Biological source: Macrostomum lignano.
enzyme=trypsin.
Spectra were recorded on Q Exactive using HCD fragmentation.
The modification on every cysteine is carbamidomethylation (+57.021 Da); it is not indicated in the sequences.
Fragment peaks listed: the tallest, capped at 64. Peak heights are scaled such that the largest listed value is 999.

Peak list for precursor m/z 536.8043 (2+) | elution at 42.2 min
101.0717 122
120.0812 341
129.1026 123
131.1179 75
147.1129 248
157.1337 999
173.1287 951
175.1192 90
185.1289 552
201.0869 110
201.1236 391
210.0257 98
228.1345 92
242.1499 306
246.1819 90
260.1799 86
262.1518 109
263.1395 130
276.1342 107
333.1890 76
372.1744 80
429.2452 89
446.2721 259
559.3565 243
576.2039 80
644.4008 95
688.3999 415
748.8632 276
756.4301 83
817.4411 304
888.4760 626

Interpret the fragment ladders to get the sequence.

Neutral mass 1071.594 Da (precursor m/z 536.8043, 2+).

y ladder, starting at 19.018 for water plus a proton, read from the C-terminus:
y1 175.1192: +156.1014 = R
y2 262.1518: +87.0326 = S
y3 333.1890: +71.0372 = A
y4 446.2721: +113.0831 = L/I
y5 559.3565: +113.0844 = L/I
y6 688.3999: +129.0434 = E
y7 817.4411: +129.0412 = E
y8 888.4760: +71.0349 = A
From the end of the y ladder to the whole peptide (MH+): 184.13 = a gap (could be A + L/I, in either order)

Combined: [gap 184.13]AEELLASR. These steps give only the mass of each gap. Mass does not tell L from I, so L stands for either.

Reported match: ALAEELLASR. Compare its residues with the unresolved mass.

184.13 Da is AL, whose residues add up to 184.121.
The peptide's calculated mass is 1071.592 Da.

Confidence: very strong
Fragment ions:
y_1	175.1192
y_2	262.1518
y_3	333.1890
y_4	446.2721
y_5	559.3565
y_6	688.3999
y_7	817.4411
y_8	888.4760
b_2	185.1289
y_4-NH3	429.2452
a_2	157.1337
int(AE)	201.0869
int(EEL)	372.1744